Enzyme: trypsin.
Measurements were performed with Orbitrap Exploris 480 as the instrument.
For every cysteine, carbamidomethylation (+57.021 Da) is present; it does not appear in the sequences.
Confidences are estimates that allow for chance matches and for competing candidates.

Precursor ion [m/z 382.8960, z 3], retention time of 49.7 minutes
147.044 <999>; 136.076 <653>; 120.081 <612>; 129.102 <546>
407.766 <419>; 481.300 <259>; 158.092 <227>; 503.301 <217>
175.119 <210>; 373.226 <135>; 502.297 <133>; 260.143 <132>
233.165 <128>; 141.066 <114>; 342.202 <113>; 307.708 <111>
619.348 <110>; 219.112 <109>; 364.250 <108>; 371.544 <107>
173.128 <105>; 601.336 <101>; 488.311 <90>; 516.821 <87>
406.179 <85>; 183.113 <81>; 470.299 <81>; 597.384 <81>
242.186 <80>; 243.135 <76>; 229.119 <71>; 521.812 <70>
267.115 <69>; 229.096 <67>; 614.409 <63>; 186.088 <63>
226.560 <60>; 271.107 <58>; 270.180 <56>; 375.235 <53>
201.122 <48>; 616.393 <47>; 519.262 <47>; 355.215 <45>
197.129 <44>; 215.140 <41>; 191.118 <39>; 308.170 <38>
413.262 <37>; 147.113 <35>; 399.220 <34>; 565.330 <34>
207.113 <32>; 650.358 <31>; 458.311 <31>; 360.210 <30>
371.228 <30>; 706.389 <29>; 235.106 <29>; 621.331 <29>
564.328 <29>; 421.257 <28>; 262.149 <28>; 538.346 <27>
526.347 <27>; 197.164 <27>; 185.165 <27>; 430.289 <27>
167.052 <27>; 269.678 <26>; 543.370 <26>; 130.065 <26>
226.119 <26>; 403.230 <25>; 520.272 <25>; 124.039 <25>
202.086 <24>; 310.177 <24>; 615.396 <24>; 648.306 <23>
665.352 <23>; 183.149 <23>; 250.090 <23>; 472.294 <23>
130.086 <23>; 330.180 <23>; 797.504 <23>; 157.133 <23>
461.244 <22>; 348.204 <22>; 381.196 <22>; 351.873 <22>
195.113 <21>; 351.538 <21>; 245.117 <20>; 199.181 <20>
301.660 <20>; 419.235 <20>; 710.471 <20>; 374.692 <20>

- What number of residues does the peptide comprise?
  Its length is 10 residues.

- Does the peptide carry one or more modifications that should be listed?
  Nope.

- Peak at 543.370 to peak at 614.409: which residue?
  The interval measures 71.039 and matches alanine (A), residue mass 71.037.

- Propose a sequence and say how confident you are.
  NAFSIAIVRR
Certainty: 99%

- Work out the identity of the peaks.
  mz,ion
120.081,immonium F
158.092,a2
175.119,y1
186.088,b2
307.708,y5(2+)
364.250,y6(2+)
407.766,y7(2+)
413.262,y3-17
430.289,y3
472.294,y8-18(2+)
481.300,y8(2+)
516.821,y9(2+)
526.347,y4-17
543.370,y4
597.384,y5-17
614.409,y5
710.471,y6-17
797.504,y7-17